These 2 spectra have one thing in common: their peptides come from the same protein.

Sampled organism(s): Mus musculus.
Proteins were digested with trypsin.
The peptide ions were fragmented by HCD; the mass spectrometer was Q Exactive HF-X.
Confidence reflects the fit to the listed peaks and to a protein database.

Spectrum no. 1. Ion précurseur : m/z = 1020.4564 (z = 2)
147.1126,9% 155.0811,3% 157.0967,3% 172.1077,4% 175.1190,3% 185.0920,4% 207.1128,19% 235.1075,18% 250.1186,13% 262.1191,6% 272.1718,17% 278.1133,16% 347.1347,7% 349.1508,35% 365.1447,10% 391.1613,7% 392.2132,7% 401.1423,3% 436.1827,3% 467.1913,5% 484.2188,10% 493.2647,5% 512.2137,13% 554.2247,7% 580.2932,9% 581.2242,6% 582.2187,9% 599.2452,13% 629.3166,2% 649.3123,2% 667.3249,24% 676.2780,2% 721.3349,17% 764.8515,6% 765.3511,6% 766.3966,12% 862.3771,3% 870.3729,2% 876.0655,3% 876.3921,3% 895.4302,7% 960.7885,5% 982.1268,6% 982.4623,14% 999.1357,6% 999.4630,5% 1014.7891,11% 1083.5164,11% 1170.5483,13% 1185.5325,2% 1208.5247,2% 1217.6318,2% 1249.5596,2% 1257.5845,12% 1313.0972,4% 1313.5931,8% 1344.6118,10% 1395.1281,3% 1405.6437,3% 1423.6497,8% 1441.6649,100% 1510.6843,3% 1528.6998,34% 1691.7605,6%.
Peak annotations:
ion	m/z
y1+ +K	147.11
y4+ +SAS	392.21
y5+ +T	493.26
y6+ +S	580.29
y7+ +S	667.32
y8+ +V	766.40
y9+ +E	895.43
y10+ +S	982.46
y11+ +T	1083.52
y12+ +S	1170.55
y13+ +S	1257.58
y14+ +S	1344.61
y15+ +P	1441.66
y15++	721.33
y16+ +S	1528.70
y16++	764.85
y17+ +Y	1691.76
b2+ +SF	235.11
b3+ +N	349.15
b4+ +Y	512.21
b5+ +S	599.25
y7-H2O+	649.31
y15-H2O+	1423.65
y16-H2O+	1510.68
b5-NH3+	582.22
a2+	207.11
a4+	484.22
int SP-CO	157.10
int SP	185.09
int NY-CO	250.12
int FN	262.12
int NY	278.11
int NYS-H2O	347.13
int NYS	365.14
y16++ isotope	765.35
Putative IDs:
1. SFNYSPSSSTSEVSSTSASK: 99%

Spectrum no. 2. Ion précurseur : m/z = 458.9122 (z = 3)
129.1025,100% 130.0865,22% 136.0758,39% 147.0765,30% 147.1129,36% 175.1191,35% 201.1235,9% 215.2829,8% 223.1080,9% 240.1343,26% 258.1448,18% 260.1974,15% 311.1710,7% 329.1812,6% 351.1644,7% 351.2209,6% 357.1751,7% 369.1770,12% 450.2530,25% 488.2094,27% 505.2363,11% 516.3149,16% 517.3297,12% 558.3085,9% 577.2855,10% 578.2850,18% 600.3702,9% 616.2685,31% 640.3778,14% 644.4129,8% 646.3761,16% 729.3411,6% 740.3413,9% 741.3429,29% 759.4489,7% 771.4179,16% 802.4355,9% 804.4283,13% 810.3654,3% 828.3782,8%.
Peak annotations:
ion	m/z
y1+ +K	147.11
y4+ +LKE	517.33
y5+ +E	646.38
b4+	488.21
b5+ +Q	616.27
y1-H2O+	129.10
y1-NH3+	130.09
y2-H2O+	258.14
int DQI	357.18
Putative IDs:
1. RSEDQIELKEK: 99%

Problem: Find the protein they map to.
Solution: Regulation of nuclear pre-mRNA domain-containing protein 2 (Rprd2, Q6NXI6).

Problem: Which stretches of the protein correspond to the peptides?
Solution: RSEDQIELKEK (220-230), SFNYSPSSSTSEVSSTSASK (608-627).

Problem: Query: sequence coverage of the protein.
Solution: 31 of 1469 amino acid residues (2%).